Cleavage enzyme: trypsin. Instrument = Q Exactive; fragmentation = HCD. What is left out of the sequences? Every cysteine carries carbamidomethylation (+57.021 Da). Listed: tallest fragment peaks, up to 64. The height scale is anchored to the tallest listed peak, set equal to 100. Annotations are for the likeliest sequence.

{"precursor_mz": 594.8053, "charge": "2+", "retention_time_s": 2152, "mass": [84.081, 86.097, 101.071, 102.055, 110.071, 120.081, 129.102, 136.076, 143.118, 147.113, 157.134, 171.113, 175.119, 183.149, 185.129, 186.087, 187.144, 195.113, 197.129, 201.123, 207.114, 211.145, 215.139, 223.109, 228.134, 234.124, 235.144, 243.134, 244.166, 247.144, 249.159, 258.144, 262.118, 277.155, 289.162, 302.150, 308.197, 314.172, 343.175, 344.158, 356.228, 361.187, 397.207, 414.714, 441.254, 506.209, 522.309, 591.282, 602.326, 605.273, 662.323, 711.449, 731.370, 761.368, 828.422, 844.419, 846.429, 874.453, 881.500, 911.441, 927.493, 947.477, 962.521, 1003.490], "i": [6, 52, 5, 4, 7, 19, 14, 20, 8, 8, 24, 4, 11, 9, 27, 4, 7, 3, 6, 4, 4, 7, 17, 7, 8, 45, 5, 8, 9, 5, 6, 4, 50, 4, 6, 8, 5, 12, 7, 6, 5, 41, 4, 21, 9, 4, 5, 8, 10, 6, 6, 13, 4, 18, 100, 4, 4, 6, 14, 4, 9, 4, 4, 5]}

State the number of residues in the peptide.
The peptide is 10 residues long.

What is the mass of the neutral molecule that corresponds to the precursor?
Mass (neutral) 1187.596 Da, computed as (m/z − 1.00728) × 2.

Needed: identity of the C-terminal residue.
The residue is arginine (R).

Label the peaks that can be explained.
y1 (175.119) | y2 (289.162) | y5 (602.326) | y6 (731.370) | y7 (828.422) | y7^2 (414.714) | y8 (927.493) | b2 (262.118) | b3 (361.187) | b3-H2O (343.175) | b3-NH3 (344.158) | a2 (234.124) | int AL-CO (157.134) | int AL (185.129) | int VP (197.129) | int LE-CO (215.139) | int LE (243.134) | int FV (247.144) | int EAL (314.172) | int VPEA (397.207) | imm L/I (86.097) | imm E (102.055) | imm F (120.081)

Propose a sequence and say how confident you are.
NFVPEALENR (99%)

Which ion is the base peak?
m/z: 828.422 | Ion: y7 | Description: the last 7 residues (PEALENR), charge 1+

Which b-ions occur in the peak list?
b2 and b3.

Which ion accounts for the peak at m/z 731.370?
Ion y6 is the peak at m/z 731.370: the last 6 residues (EALENR), charge 1+.